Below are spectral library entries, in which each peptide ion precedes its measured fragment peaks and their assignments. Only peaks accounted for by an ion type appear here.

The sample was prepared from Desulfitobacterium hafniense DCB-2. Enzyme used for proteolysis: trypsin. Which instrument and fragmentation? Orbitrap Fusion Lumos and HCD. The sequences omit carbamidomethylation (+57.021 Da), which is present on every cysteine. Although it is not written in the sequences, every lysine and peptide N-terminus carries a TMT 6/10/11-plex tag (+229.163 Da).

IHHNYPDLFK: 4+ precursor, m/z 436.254
'110.072': 100 (imm. H)
'120.081': 73 (imm. F)
'136.077': 10 (imm. Y)
'213.088': 15 (internal PD)
'230.171': 45 (whole tag)
'250.120': 8 (internal NY-CO)
'252.111': 10 (internal HN)
'262.178': 3 (y2^2)
'278.115': 2 (internal NY)
'309.192': 15 (b3^2)
'315.261': 22 (a1)
'343.257': 61 (b1)
'357.208': 3 (b4-H2O^2)
'366.214': 58 (b4^2)
'376.152': 3 (internal YPD)
'376.278': 83 (y1)
'415.176': 4 (internal HNY)
'447.745': 16 (b5^2)
'452.321': 8 (a2)
'480.317': 48 (b2)
'523.348': 31 (y2)
'545.273': 4 (b7-NH3^2)
'545.774': 6 (b7-NH3^2 M+1)
'553.786': 8 (b7^2)
'554.288': 9 (b7^2 M+1)
'589.382': 4 (a3)
'617.376': 10 (b3)
'731.419': 7 (b4)
'866.488': 3 (a5)
'894.485': 2 (b5)
Chance of being right: 99%

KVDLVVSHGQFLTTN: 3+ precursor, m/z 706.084
'110.072': 100 (imm. H)
'120.082': 27 (imm. F)
'133.062': 28 (y1)
'217.083': 12 (y2-NH3)
'230.172': 15 (whole tag)
'234.110': 25 (y2)
'282.122': 10 (internal SHG)
'323.149': 10 (internal HGQ)
'401.269': 92 (b3^2)
'457.812': 31 (b4^2)
'458.313': 36 (b4^2 M+1)
'507.347': 62 (b5^2)
'556.881': 50 (b6^2)
'557.383': 69 (b6^2 M+1)
'591.394': 26 (b7-H2O^2)
'591.893': 37 (b7-H2O^2 M+1)
'600.397': 79 (b7^2)
'697.439': 22 (b9^2)
'801.529': 25 (b3)
'914.620': 14 (b4)
'1013.686': 17 (b5)
'1112.754': 20 (b6)
'1113.756': 25 (b6 M+1)
'1181.777': 10 (b7-H2O)
'1199.784': 17 (b7)
'1200.787': 20 (b7 M+1)
Chance of being right: 99%

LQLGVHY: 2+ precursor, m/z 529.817
'110.072': 79 (imm. H)
'136.077': 3 (imm. Y)
'209.141': 1 (internal VH-CO)
'230.172': 12 (whole tag)
'237.136': 2 (internal VH)
'242.151': 1 (internal QL)
'301.131': 10 (y2-H2O)
'315.261': 7 (a1)
'319.142': 27 (y2)
'343.257': 16 (b1)
'430.275': 1 (b6-H2O^2)
'439.279': 2 (b6^2)
'443.321': 4 (a2)
'471.316': 37 (b2)
'475.233': 1 (y4)
'520.811': 1 (prec-H2O^2)
'556.406': 7 (a3)
'584.401': 21 (b3)
'613.428': 3 (a4)
'624.395': 1 (b4-NH3)
'641.422': 100 (b4)
'712.496': 32 (a5)
'740.491': 38 (b5)
Chance of being right: 98%

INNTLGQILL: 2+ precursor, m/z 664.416
'171.114': 4 (internal LG)
'186.088': 11 (internal GQ)
'227.176': 5 (y2-H2O)
'230.171': 24 (whole tag)
'245.187': 11 (y2)
'299.173': 5 (internal LGQ)
'315.262': 11 (a1)
'343.256': 20 (b1)
'457.300': 16 (b2)
'543.349': 5 (y5)
'571.344': 30 (b3)
'644.396': 12 (a4)
'654.381': 20 (b4-H2O)
'672.392': 67 (b4)
'757.482': 8 (y7)
'767.464': 4 (b5-H2O)
'785.476': 30 (b5)
'842.498': 48 (b6)
'942.563': 28 (a7)
'953.531': 6 (b7-NH3)
'970.557': 100 (b7)
'1055.648': 6 (a8)
'1083.640': 13 (b8)
Chance of being right: 99%

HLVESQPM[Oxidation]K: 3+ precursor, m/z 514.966
'101.072': 8 (imm. Q)
'102.056': 3 (imm. E)
'184.120': 3 (b1^2)
'198.089': 4 (internal SQ-H2O)
'216.100': 8 (internal SQ)
'229.120': 3 (internal VE)
'230.172': 33 (whole tag)
'240.662': 11 (b2^2)
'245.097': 3 (internal PM[Oxidation])
'278.689': 21 (y3-CH4SO^2)
'290.197': 12 (b3^2)
'310.688': 46 (y3^2)
'339.237': 10 (a1)
'354.719': 20 (b4^2)
'367.233': 91 (b1)
'376.279': 49 (y1)
'389.230': 8 (b5-H2O^2)
'398.237': 4 (b5^2)
'452.323': 9 (a2)
'459.317': 39 (y2-CH4SO)
'480.318': 100 (b2)
'523.316': 22 (y2)
'551.392': 6 (a3)
'556.371': 100 (y3-CH4SO)
'579.387': 46 (b3)
'620.370': 45 (y3)
'680.436': 5 (a4)
'708.431': 30 (b4)
'731.403': 2 (y4-NH3)
'767.469': 4 (a5)
'777.453': 18 (b5-H2O)
'795.464': 11 (b5)
'895.528': 3 (a6)
'905.513': 2 (b6-H2O)
'923.523': 5 (b6)
Chance of being right: 99%

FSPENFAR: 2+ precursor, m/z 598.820
'112.088': 6 (imm. R-NH3)
'120.082': 62 (imm. F)
'157.098': 5 (internal SP-CO)
'158.094': 22 (y1-NH3)
'175.120': 77 (y1)
'185.093': 6 (internal SP)
'199.109': 8 (internal PE-CO)
'227.104': 17 (internal PE)
'229.131': 15 (y2-NH3)
'230.172': 100 (whole tag)
'234.125': 10 (internal NF-CO)
'246.158': 11 (y2)
'262.120': 10 (internal NF)
'296.126': 5 (internal SPE-H2O)
'314.137': 8 (internal SPE)
'333.158': 5 (internal NFA)
'341.148': 29 (internal PEN)
'349.246': 26 (a1)
'376.201': 8 (y3-NH3)
'377.242': 44 (b1)
'393.227': 10 (y3)
'428.181': 10 (internal SPEN)
'436.279': 16 (a2)
'446.264': 10 (b2-H2O)
'464.274': 79 (b2)
'488.217': 9 (internal PENF)
'490.244': 16 (y4-NH3)
'507.271': 39 (y4)
'559.255': 6 (internal PENFA)
'636.314': 5 (y5)
'662.376': 20 (a4)
'690.371': 61 (b4)
'716.341': 14 (y6-NH3)
'733.367': 40 (y6)
'776.419': 20 (a5)
'803.374': 6 (y7-NH3)
'804.414': 90 (b5)
'820.400': 40 (y7)
'923.488': 20 (a6)
'951.483': 18 (b6)
Chance of being right: 99%